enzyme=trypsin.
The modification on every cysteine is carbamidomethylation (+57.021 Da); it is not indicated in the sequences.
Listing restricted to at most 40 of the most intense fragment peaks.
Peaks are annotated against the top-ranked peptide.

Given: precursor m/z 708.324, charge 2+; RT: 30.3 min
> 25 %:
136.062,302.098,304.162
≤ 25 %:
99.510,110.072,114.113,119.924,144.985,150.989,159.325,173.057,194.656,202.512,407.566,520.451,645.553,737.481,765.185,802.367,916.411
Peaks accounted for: y2 +ER 304.16, y7 802.37, y8 +N 916.41, b2 +DG 173.06, b3 +E 302.10
Proposed peptide: DGEVVNPQSADER, 90%
PTMs: none; Chemical formula: C56H90N18O25; Calculated mass: 1414.6325 Da; Explained intensity: 39%; Neutral mass: 1414.633 Da; Stretches of unproven order: D1-G2, P7-D11, E12-R13